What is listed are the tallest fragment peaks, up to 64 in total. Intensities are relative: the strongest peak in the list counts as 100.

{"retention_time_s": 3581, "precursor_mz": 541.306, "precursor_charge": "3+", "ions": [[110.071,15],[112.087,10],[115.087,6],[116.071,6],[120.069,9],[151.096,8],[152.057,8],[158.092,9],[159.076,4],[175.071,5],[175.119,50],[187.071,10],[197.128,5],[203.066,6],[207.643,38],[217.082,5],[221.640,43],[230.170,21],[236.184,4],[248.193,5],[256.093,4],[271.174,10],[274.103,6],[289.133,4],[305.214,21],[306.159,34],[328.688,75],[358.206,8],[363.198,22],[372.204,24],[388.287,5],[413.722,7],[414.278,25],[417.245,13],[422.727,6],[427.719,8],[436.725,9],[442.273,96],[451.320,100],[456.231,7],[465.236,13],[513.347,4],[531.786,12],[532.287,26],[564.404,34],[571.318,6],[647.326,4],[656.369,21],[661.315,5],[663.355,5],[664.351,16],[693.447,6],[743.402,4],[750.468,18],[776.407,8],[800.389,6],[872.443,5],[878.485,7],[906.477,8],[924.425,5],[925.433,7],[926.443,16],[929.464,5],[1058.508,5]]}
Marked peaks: 451.320 -> y1, 564.404 -> y2, 693.447 -> y3, 750.468 -> y4, 442.273 -> b1, 221.640 -> b1^2, 271.174 -> b2^2, 656.369 -> b3, 328.688 -> b3^2, 743.402 -> b4, 372.204 -> b4^2, 872.443 -> b5, 436.725 -> b5^2, 929.464 -> b6, 465.236 -> b6^2, 1058.508 -> b7, 532.287 -> y7-18^2, 363.198 -> b4-18^2, 427.719 -> b5-18^2, 456.231 -> b6-18^2, 414.278 -> a1, 513.347 -> a2, 159.076 -> EG-28 internal, 175.071 -> DS-28 internal, 187.071 -> EG internal, 203.066 -> DS internal, 217.082 -> SE internal, 256.093 -> SEG-18 internal, 274.103 -> SEG internal, 110.071 -> immonium H, 305.214 -> cleaved tag
Best candidate: [TMTpro]-HVDSEGEIK[TMTpro], 0.99
Modified residues: a TMTpro tag on the N-terminus and a TMTpro tag on K9
Molecular formula: C58[13C]14H118N14[15N]4O23
Protein match: Biotin--protein ligase (HLCS, P50747)

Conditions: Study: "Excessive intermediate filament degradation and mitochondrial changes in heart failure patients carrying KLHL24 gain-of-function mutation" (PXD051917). The sample derives from Homo sapiens. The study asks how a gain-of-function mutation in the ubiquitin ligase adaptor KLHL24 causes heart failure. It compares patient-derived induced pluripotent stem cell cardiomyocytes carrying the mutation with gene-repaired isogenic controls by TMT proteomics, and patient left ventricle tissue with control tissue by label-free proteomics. Enzymatic digestion was performed using trypsin. Measured on Orbitrap Exploris 480 (HCD).